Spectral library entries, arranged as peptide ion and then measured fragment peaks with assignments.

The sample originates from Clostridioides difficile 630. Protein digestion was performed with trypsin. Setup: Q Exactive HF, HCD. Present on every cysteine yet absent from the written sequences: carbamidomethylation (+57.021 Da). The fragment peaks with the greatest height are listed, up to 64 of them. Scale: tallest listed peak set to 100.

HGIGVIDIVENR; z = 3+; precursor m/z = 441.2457
110.071 13 imm H
120.081 25
129.103 11
136.076 44
175.118 20 y1
185.166 13
195.087 11 b2
199.180 6
201.124 34 int ID-CO
217.793 6
224.247 5
229.119 25 int ID
233.092 10
250.120 7
261.088 9
272.135 7 y2-NH3
278.113 30
289.162 34 y2
290.161 7 b3-H2O
305.985 22
308.172 22 b3
365.193 12 b4
401.177 7 y3-NH3
418.151 6
418.204 55 y3
429.710 6
436.265 30 a5
464.263 87 b5
517.274 100 y4
630.358 31 y5
692.371 62 b7
745.379 50 y6
1022.314 6
Assignment confidence: 99%